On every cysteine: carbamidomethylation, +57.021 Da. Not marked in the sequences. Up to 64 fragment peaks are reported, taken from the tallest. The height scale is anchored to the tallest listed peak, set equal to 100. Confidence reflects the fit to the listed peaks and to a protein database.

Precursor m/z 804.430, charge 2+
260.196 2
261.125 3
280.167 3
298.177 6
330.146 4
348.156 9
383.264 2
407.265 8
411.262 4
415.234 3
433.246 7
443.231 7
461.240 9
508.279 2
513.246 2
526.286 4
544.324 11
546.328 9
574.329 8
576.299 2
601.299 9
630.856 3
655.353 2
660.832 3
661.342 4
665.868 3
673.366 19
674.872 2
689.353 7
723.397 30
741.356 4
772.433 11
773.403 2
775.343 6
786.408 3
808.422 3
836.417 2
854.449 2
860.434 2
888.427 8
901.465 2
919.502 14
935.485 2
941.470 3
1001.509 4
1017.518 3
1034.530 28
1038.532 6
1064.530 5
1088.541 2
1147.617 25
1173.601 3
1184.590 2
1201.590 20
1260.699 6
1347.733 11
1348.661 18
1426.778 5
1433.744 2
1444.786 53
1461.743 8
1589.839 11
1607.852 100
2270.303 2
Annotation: 260.196 is y2; 261.125 is b2; 280.167 is PSL-H2O internal; 298.177 is PSL internal; 330.146 is b3-H2O; 348.156 is b3; 407.265 is y3; 411.262 is PSLL internal; 433.246 is a4; 443.231 is b4-H2O; 461.240 is b4; 513.246 is HFVE internal; 546.328 is a5; 574.329 is b5; 601.299 is b10 2+; 630.856 is y10 2+; 1034.530 is y8; 1147.617 is y9; 1173.601 is a10; 1201.590 is b10; 1260.699 is y10; 1347.733 is y11; 1348.661 is b11; 1426.778 is y12-H2O; 1433.744 is a12; 1444.786 is y12; 1461.743 is b12; 1607.852 is p
Suggested sequence: YPSLLHFVEDFLK [99%]
Modified residues: none
Theoretical neutral mass: 1606.8395 Da
Intensity explained: 66%
Bonds covered: 8 of 12
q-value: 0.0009
Residues whose order the peaks leave open: H6-D10

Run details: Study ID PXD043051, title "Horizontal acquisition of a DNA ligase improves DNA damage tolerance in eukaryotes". Organism: Adineta vaga. Sample conditions: material: whole animal soluble protein extract. The protein sample was treated with trypsin for digestion. Instrument | timsTOF Pro.